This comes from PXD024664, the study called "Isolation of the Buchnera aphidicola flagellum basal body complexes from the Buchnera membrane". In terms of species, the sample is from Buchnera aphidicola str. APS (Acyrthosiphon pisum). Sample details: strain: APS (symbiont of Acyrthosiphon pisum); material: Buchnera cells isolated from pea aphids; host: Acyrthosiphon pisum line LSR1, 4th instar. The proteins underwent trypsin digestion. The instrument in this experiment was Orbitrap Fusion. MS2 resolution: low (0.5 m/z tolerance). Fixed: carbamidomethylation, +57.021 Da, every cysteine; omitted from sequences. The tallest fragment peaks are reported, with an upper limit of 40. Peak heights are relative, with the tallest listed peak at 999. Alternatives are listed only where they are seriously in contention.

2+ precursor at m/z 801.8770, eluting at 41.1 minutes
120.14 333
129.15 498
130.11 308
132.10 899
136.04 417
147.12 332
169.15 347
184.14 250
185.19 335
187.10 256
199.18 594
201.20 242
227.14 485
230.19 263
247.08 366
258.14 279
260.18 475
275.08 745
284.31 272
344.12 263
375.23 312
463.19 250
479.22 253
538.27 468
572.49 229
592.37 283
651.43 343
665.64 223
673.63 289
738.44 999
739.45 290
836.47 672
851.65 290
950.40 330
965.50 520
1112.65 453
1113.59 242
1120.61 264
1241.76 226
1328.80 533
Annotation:
- 738.44: y6
- 275.08: b2
- 1328.80: y11
- 965.50: y8
- 129.15: y1-H2O
- 260.18: y2
- 538.27: y4
- 1112.65: y9
- 136.04: imm. Y
- 247.08: a2
- 651.43: y5
- 120.14: imm. F
- 147.12: y1
- 375.23: y3
- 739.45: y6 M+1
- 851.65: y7
- 258.14: b2-NH3
- 344.12: b3-H2O
- 463.19: a4
- 1113.59: y9 M+1
- 1241.76: y10
Suggested sequence: NCSEFNISLYDIK
Posterior probability: 99%
PTMs: only the fixed ones
Molecular formula: C70H107N17O24S
Theoretical neutral mass: 1601.7396 Da
Backbone bonds with an ion: 11 of 12
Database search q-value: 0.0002
From protein: 3-isopropylmalate dehydratase large subunit (leuC, P56934)
Protein positions: 89-101
Stretches of unproven order: N1-C2